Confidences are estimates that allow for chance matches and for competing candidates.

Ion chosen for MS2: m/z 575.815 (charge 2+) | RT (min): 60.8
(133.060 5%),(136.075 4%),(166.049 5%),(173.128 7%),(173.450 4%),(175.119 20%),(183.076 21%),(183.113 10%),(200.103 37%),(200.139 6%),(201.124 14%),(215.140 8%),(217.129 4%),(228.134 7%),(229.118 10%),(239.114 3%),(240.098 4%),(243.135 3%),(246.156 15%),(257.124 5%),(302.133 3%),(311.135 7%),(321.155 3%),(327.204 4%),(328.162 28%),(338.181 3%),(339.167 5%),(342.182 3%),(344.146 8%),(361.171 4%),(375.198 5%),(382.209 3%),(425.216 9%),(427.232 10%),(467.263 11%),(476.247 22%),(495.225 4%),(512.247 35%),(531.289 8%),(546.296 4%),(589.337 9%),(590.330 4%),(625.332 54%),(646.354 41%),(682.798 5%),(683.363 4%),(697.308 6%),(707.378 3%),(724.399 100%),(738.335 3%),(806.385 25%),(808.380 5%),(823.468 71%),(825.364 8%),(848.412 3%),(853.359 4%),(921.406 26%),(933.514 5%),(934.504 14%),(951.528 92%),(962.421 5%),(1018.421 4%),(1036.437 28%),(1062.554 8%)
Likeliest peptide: AQQVVLSSYR (almost certain)
Matched intensity: 67%; Bonds covered: 8 of 9; Measured neutral mass: 1149.615 Da
Ion assignments:
- y1, 175.119
- y2, 338.181
- y3, 425.216
- y4, 512.247
- y5, 625.332
- y6, 724.399
- y7, 823.468
- y8, 951.528
- b2, 200.103
- b3, 328.162
- b4, 427.232
- y2-NH3, 321.155
- y4-NH3, 495.225
- y6-NH3, 707.378
- y8-H2O, 933.514
- y8-NH3, 934.504
- y8-H2O²⁺, 467.263
- y9-NH3, 1062.554
- y9-H2O²⁺, 531.289
- b2-NH3, 183.076
- b3-NH3, 311.135
- internal-LS-CO, 173.128
- internal-LS-H2O, 183.113
- internal-QV-CO, 200.139
- internal-LS, 201.124
- internal-QV, 228.134
- internal-QQ, 257.124
- internal-QVV, 327.204
- immonium Y, 136.075

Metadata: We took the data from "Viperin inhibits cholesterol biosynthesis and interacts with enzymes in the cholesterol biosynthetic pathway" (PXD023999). Sample source (organism): Homo sapiens. Protein cleavage by trypsin. Measured on Orbitrap Fusion (HCD).